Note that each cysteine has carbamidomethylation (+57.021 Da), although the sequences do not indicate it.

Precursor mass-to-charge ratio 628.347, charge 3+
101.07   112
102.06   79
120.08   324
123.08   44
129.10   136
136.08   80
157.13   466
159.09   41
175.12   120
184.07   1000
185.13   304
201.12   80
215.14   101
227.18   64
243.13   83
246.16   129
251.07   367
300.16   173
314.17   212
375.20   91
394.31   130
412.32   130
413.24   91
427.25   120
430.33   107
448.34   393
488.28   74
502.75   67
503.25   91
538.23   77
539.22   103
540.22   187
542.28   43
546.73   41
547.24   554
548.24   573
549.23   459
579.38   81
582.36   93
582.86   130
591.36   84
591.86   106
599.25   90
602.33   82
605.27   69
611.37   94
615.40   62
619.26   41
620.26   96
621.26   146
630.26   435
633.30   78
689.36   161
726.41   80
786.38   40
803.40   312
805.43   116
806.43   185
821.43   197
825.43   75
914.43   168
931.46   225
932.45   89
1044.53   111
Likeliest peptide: ALEILADILQNSNLEAR - 99%
PTMs: none; Monoisotopic mass: 1882.0160 Da; Explained intensity: 30%; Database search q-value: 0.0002; Organism: Chlorella vulgaris; Precursor neutral mass: 1882.019 Da
Identified fragments: 101.07: immonium Q, 102.06: immonium E, 157.13: a2, 175.12: y1, 185.13: b2, 246.16: y2, 300.16: int(LAD), 314.17: b3, 375.20: y3, 413.24: int(ILAD), 427.25: b4, 488.28: y4, 602.33: y5, 611.37: b6, 689.36: y6, 726.41: b7, 786.38: y7-NH3, 803.40: y7, 914.43: y8-NH3, 931.46: y8, 1044.53: y9

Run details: Species sampled: Chlorella vulgaris. Pellets bead-homogenised in TRIS/NaCl/TCEP buffer with CHAPS rinse; acetone precipitation, TCEP reduction, iodoacetamide alkylation, trypsin digestion, C18 stage-tip desalting; nano-LC reversed-phase C18 245 min gradient on Q Exactive, DDA Top10 HCD, label-free. The sample: material: whole cells; treatment: spark discharge; extract: pellet; time: directly processed. Proteins were subjected to digestion with trypsin. The fragmentation method was HCD, and the measurements were made on Q Exactive.